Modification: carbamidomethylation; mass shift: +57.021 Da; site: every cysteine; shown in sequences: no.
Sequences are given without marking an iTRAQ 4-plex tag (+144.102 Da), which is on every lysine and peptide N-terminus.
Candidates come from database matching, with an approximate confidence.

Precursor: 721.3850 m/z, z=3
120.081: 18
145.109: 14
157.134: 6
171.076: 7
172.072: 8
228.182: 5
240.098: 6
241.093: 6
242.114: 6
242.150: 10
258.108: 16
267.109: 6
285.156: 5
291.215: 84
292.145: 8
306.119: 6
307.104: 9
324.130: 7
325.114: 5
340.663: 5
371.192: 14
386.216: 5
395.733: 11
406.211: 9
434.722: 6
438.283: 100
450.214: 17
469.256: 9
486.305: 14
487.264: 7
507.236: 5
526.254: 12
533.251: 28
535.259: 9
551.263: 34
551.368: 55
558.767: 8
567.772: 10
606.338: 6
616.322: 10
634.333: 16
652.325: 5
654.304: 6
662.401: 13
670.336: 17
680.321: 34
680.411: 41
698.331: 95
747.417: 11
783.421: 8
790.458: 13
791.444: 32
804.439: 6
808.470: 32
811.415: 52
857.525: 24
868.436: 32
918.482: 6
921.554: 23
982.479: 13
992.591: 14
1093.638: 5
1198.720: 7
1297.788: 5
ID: M[Oxidation]ASTFIGNSTAIQELFK 0.50 / M[Oxidation]SATFIGNSTAIQELFK 0.30 / MSSTFIGNSTAIQELFK 0.10
Different peptides fit this precursor.
Ion assignments under the best match:
120.081: 18 imm. F
145.109: 14 whole tag
157.134: 6 unassigned
171.076: 7 unassigned
172.072: 8 int. GN
228.182: 5 unassigned
240.098: 6 int. QE-18
241.093: 6 unassigned
242.114: 6 unassigned
242.150: 10 int. IQ
258.108: 16 int. QE
267.109: 6 unassigned
285.156: 5 int. IGN
291.215: 84 y1
292.145: 8 b1
306.119: 6 unassigned
307.104: 9 unassigned
324.130: 7 unassigned
325.114: 5 unassigned
340.663: 5 unassigned
371.192: 14 int. IQE
386.216: 5 b3-64
395.733: 11 y5-18^2
406.211: 9 unassigned
434.722: 6 unassigned
438.283: 100 y2
450.214: 17 b3
469.256: 9 unassigned
486.305: 14 unassigned
487.264: 7 b4-64
507.236: 5 unassigned
526.254: 12 unassigned
533.251: 28 b4-18
535.259: 9 unassigned
551.263: 34 b4
551.368: 55 y3
558.767: 8 unassigned
567.772: 10 unassigned
606.338: 6 unassigned
616.322: 10 unassigned
634.333: 16 b5-64
652.325: 5 unassigned
654.304: 6 unassigned
662.401: 13 y4-18
670.336: 17 a5
680.321: 34 b5-18
680.411: 41 y4
698.331: 95 b5
747.417: 11 b6-64
783.421: 8 a6
790.458: 13 y5-18
791.444: 32 y5-17
804.439: 6 b7-64
808.470: 32 y5
811.415: 52 b6
857.525: 24 unassigned
868.436: 32 b7
918.482: 6 b8-64
921.554: 23 y6
982.479: 13 b8
992.591: 14 y7
1093.638: 5 y8
1198.720: 7 unassigned
1297.788: 5 unassigned

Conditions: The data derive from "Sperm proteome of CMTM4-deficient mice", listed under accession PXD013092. The sample material stems from Mus musculus. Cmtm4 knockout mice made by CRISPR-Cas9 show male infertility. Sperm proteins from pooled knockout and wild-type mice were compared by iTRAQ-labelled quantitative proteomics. Sample conditions: material: sperm; itraq mix: Cmtm4 knockout and wild type. Proteolysis was carried out with trypsin. The mass spectrometer used for acquisition was Q Exactive.